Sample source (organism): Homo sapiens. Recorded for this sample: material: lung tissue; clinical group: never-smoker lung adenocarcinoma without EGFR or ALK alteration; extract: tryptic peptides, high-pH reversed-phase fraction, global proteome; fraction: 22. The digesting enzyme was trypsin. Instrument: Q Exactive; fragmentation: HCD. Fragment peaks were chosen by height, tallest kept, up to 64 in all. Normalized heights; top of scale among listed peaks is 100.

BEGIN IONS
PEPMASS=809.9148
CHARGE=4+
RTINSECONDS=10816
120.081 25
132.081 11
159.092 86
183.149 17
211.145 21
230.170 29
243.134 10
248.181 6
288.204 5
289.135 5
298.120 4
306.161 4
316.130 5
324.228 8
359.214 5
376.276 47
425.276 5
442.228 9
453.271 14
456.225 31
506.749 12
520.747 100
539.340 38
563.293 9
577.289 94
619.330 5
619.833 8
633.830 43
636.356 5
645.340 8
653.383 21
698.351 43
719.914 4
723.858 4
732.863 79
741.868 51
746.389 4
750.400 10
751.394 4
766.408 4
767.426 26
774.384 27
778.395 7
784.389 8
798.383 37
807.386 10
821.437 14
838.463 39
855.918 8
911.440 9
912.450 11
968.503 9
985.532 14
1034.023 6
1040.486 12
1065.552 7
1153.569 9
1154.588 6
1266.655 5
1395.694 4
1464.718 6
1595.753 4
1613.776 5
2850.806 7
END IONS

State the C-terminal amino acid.
Residue: lysine (K).

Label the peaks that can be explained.
376.276 -> y1 | 539.340 -> y2 | 653.383 -> y3 | 767.426 -> y4 | 838.463 -> y5 | 985.532 -> y6 | 359.214 -> b1 | 645.340 -> b4 | 774.384 -> b5 | 911.440 -> b6 | 456.225 -> b6++ | 1040.486 -> b7 | 520.747 -> b7++ | 1153.569 -> b8 | 577.289 -> b8++ | 1266.655 -> b9 | 633.830 -> b9++ | 1395.694 -> b10 | 698.351 -> b10++ | 741.868 -> b11++ | 1613.776 -> b12 | 807.386 -> b12++ | 855.918 -> b13++ | 912.450 -> b14++ | 636.356 -> y3-NH3 | 750.400 -> y4-NH3 | 821.437 -> y5-NH3 | 968.503 -> y6-NH3 | 1154.588 -> y7-NH3 | 1034.023 -> y15-NH3++ | 1464.718 -> b11-H2O | 732.863 -> b11-H2O++ | 1595.753 -> b12-H2O | 798.383 -> b12-H2O++ | 746.389 -> a5 | 183.149 -> int PL-CO | 211.145 -> int PL | 243.134 -> int EL | 298.120 -> int EW-H2O | 316.130 -> int EW | 324.228 -> int PLL | 453.271 -> int PLLE | 120.081 -> immonium F | 159.092 -> immonium W | 230.170 -> cleaved tag

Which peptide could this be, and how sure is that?
(+229.16)-ETGQEHELIESMPLLEWFANNYK(+229.16) 0.99